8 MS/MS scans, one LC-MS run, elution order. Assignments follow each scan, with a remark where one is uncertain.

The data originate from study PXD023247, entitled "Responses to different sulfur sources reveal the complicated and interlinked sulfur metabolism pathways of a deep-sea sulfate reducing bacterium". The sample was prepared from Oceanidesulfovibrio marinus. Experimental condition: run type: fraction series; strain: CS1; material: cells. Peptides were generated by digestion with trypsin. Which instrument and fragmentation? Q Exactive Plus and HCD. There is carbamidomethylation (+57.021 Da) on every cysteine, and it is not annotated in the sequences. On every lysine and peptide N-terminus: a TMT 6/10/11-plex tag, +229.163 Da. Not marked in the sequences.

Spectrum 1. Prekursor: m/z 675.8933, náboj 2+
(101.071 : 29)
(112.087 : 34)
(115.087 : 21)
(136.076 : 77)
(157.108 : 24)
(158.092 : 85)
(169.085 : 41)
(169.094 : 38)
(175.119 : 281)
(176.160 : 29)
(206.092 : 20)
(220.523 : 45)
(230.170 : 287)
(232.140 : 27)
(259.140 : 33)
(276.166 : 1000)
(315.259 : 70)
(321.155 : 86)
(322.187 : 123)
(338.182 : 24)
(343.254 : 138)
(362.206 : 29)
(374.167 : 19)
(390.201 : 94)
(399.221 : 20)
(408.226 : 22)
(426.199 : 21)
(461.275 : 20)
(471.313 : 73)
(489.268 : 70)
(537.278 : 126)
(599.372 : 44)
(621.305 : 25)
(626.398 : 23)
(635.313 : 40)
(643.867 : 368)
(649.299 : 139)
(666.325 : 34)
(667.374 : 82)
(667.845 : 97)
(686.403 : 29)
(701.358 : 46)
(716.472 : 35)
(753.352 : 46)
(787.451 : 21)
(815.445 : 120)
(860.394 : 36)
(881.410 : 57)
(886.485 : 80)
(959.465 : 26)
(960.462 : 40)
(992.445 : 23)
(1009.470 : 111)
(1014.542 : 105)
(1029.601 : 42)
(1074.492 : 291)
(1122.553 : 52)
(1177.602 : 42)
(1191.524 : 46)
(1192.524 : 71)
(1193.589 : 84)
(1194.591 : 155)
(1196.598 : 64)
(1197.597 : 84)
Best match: not identified
Several fragments fit a peptide of similar m/z: LQQSEAQYR (2+), giving y1+ 175.119, y2+ 338.182, b2+ 471.313, y4+ 537.278, b3+ 599.372, y5+ 666.325, b4+ 686.403, y6+ 753.352, b5+ 815.445, y7+ 881.410, b6+ 886.485, y8+ 1009.470, b7+ 1014.542, b8+ 1177.602

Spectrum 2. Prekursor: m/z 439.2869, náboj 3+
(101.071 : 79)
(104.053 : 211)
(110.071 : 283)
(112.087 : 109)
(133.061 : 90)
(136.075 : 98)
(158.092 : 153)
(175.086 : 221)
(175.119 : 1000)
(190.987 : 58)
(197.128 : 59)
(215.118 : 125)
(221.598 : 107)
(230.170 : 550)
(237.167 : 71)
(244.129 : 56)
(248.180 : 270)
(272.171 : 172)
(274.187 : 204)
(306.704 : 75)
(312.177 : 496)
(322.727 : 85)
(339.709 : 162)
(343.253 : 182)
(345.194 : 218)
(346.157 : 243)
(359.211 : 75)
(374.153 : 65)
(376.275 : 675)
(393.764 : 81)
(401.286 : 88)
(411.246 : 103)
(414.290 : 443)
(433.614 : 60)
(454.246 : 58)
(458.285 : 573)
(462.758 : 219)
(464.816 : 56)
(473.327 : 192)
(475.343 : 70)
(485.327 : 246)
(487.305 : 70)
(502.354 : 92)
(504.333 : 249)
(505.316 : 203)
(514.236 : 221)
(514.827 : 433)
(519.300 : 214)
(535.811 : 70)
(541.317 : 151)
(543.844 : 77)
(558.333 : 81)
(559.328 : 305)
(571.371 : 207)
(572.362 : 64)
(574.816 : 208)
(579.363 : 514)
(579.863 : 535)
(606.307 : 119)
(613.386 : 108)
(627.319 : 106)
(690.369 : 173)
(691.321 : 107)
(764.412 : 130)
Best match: AKQELIR
Conf.: 35%
Other candidates: -
Interpreted peaks:
(101.071 : 79) [Imm-Q]
(104.053 : 211) [?]
(110.071 : 283) [?]
(112.087 : 109) [Imm-R-NH3]
(133.061 : 90) [?]
(136.075 : 98) [?]
(158.092 : 153) [y1-NH3+]
(175.086 : 221) [?]
(175.119 : 1000) [y1+]
(190.987 : 58) [?]
(197.128 : 59) [?]
(215.118 : 125) [?]
(221.598 : 107) [?]
(230.170 : 550) [cleaved tag]
(237.167 : 71) [?]
(244.129 : 56) [?]
(248.180 : 270) [?]
(272.171 : 172) [?]
(274.187 : 204) [?]
(306.704 : 75) [?]
(312.177 : 496) [?]
(322.727 : 85) [?]
(339.709 : 162) [?]
(343.253 : 182) [?]
(345.194 : 218) [?]
(346.157 : 243) [?]
(359.211 : 75) [?]
(374.153 : 65) [?]
(376.275 : 675) [?]
(393.764 : 81) [b3++]
(401.286 : 88) [y3+]
(411.246 : 103) [?]
(414.290 : 443) [?]
(433.614 : 60) [precursor-NH3+++]
(454.246 : 58) [?]
(458.285 : 573) [b4++]
(462.758 : 219) [?]
(464.816 : 56) [?]
(473.327 : 192) [?]
(475.343 : 70) [?]
(485.327 : 246) [?]
(487.305 : 70) [?]
(502.354 : 92) [?]
(504.333 : 249) [?]
(505.316 : 203) [?]
(514.236 : 221) [?]
(514.827 : 433) [b5++]
(519.300 : 214) [?]
(535.811 : 70) [?]
(541.317 : 151) [?]
(543.844 : 77) [?]
(558.333 : 81) [?]
(559.328 : 305) [?]
(571.371 : 207) [b6++]
(572.362 : 64) [?]
(574.816 : 208) [?]
(579.363 : 514) [?]
(579.863 : 535) [?]
(606.307 : 119) [?]
(613.386 : 108) [?]
(627.319 : 106) [?]
(690.369 : 173) [?]
(691.321 : 107) [?]
(764.412 : 130) [?]

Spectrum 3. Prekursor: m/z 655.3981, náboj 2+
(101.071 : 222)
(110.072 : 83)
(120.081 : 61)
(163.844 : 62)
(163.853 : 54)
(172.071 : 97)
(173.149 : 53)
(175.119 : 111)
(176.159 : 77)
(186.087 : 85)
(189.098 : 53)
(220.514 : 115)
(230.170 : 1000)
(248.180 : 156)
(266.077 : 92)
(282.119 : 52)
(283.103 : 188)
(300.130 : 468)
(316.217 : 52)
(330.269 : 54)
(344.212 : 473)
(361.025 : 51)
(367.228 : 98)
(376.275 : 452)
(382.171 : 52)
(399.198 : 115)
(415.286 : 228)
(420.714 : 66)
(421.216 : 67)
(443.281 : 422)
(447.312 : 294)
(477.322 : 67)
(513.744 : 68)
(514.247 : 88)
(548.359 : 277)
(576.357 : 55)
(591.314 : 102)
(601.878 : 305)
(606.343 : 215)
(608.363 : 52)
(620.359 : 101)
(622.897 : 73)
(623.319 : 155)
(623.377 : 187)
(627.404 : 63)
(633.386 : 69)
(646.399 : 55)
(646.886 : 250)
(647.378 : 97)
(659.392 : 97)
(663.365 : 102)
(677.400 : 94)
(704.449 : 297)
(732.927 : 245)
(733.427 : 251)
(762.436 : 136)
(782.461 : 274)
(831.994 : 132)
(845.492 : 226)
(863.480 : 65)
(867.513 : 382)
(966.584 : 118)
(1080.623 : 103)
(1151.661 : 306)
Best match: not identified

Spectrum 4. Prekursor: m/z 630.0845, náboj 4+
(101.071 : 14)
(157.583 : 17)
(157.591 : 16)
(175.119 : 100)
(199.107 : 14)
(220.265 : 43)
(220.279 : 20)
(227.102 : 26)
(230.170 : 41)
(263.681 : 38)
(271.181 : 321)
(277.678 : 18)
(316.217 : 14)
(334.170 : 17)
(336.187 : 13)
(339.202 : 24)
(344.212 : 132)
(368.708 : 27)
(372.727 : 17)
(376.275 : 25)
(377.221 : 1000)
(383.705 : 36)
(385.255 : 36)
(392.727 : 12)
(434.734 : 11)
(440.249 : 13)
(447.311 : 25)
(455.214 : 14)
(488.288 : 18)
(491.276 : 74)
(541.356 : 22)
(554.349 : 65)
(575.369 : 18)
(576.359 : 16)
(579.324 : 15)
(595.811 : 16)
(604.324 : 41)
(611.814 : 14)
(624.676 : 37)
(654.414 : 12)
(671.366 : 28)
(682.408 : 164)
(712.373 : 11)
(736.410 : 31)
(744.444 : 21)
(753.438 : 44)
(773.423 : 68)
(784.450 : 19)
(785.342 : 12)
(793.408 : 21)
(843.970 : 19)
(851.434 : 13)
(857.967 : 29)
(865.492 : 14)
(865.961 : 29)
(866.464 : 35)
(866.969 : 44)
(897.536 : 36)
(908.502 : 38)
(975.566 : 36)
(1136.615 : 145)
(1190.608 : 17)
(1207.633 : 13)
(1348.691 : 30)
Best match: unassigned
Several fragments fit a peptide of similar m/z: NPLQPEIDPDRPIR (3+), giving y1+ 175.119, y3+ 385.255, y4+ 541.356, b3+ 554.349, b4+ 682.408, y6+ 753.438, b6+ 908.502, b8+ 1136.615, b10+ 1348.691

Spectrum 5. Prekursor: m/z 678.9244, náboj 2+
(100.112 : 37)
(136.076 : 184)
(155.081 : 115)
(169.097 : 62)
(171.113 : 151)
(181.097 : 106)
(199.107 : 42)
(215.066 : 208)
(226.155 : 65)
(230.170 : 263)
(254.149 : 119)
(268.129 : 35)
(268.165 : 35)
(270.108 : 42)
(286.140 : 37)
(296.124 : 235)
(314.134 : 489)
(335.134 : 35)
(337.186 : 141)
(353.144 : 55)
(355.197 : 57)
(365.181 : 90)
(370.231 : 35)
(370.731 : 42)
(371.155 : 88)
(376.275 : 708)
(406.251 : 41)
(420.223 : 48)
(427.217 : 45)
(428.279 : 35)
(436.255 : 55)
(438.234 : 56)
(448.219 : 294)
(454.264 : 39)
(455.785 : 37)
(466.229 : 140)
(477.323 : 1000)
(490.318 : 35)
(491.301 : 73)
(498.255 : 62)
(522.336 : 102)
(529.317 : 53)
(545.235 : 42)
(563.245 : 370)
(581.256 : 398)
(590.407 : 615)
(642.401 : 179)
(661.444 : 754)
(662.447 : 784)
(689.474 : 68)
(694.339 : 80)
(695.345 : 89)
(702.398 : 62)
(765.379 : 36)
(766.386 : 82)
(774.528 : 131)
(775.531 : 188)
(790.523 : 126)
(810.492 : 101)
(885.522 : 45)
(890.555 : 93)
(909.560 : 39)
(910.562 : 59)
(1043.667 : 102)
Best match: unknown

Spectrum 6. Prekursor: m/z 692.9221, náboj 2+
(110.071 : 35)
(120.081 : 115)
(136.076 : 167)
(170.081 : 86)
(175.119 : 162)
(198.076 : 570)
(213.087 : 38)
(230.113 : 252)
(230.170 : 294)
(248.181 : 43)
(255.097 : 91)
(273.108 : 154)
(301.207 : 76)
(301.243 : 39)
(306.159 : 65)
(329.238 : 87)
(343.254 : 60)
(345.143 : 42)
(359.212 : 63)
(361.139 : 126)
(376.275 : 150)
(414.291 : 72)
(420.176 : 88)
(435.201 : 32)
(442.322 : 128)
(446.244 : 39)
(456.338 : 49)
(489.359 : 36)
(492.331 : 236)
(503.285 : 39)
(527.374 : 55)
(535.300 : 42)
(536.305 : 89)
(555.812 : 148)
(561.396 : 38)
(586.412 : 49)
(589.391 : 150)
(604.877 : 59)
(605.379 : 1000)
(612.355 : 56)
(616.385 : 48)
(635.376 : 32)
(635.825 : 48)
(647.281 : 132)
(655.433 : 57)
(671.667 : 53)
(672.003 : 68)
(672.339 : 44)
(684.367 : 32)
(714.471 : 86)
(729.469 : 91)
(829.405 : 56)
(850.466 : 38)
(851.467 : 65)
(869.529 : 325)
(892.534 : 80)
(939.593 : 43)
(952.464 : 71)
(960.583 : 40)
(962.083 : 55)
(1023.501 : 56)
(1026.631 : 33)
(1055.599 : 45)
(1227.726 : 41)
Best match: ESPILAVTGLR
Conf.: 60%
Other candidates: -
Interpreted peaks:
(110.071 : 35) [?]
(120.081 : 115) [?]
(136.076 : 167) [?]
(170.081 : 86) [?]
(175.119 : 162) [y1+]
(198.076 : 570) [?]
(213.087 : 38) [?]
(230.113 : 252) [?]
(230.170 : 294) [cleaved tag]
(248.181 : 43) [?]
(255.097 : 91) [?]
(273.108 : 154) [?]
(301.207 : 76) [?]
(301.243 : 39) [?]
(306.159 : 65) [?]
(329.238 : 87) [?]
(343.254 : 60) [?]
(345.143 : 42) [?]
(359.212 : 63) [b1+]
(361.139 : 126) [?]
(376.275 : 150) [?]
(414.291 : 72) [?]
(420.176 : 88) [?]
(435.201 : 32) [?]
(442.322 : 128) [?]
(446.244 : 39) [b2+]
(456.338 : 49) [?]
(489.359 : 36) [?]
(492.331 : 236) [?]
(503.285 : 39) [?]
(527.374 : 55) [?]
(535.300 : 42) [?]
(536.305 : 89) [?]
(555.812 : 148) [?]
(561.396 : 38) [?]
(586.412 : 49) [?]
(589.391 : 150) [?]
(604.877 : 59) [?]
(605.379 : 1000) [?]
(612.355 : 56) [?]
(616.385 : 48) [y6+]
(635.376 : 32) [?]
(635.825 : 48) [?]
(647.281 : 132) [?]
(655.433 : 57) [?]
(671.667 : 53) [?]
(672.003 : 68) [?]
(672.339 : 44) [?]
(684.367 : 32) [?]
(714.471 : 86) [?]
(729.469 : 91) [y7+]
(829.405 : 56) [?]
(850.466 : 38) [?]
(851.467 : 65) [?]
(869.529 : 325) [?]
(892.534 : 80) [?]
(939.593 : 43) [y9+]
(952.464 : 71) [?]
(960.583 : 40) [?]
(962.083 : 55) [?]
(1023.501 : 56) [?]
(1026.631 : 33) [y10+]
(1055.599 : 45) [?]
(1227.726 : 41) [?]
Apparently also in the isolation window: ALLQVDPELRPQLK (3+), giving y1+ 376.275, b2+ 414.291, y2+ 489.359, b3+ 527.374, b4+ 655.433, y4+ 714.471, b6+ 869.529

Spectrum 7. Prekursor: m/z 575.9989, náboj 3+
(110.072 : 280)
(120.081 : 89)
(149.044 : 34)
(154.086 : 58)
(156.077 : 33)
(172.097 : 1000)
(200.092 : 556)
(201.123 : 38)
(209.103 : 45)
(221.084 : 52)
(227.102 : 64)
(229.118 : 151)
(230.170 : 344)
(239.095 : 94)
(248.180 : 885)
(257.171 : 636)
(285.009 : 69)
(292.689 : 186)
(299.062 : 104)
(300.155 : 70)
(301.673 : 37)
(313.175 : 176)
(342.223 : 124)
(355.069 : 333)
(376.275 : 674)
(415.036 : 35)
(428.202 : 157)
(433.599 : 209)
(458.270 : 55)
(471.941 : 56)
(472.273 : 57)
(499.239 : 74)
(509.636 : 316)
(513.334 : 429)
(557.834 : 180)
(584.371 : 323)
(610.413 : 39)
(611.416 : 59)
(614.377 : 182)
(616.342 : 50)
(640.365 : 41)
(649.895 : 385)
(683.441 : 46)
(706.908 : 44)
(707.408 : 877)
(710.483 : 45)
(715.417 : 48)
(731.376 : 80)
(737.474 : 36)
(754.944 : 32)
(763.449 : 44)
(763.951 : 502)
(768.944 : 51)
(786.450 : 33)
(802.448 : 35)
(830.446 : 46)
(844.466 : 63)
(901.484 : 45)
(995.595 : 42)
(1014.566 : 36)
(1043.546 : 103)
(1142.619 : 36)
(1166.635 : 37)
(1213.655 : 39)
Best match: no confident match

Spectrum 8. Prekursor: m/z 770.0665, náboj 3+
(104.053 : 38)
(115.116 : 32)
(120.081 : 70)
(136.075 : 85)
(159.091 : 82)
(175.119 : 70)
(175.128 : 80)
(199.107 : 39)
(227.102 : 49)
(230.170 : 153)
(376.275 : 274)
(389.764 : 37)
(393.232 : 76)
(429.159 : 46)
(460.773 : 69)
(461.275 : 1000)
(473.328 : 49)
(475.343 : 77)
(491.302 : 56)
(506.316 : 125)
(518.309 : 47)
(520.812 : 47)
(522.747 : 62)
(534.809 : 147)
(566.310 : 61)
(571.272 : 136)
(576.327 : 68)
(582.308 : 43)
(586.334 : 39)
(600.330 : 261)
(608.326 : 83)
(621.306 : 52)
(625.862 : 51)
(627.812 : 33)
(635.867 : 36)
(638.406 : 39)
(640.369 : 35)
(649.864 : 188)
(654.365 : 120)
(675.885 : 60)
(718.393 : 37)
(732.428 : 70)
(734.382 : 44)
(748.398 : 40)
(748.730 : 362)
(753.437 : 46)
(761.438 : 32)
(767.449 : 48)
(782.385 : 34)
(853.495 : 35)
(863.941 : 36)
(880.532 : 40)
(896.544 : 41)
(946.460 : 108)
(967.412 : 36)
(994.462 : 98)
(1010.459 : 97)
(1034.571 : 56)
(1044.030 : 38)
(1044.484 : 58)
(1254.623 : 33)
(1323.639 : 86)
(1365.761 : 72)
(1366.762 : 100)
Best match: unidentified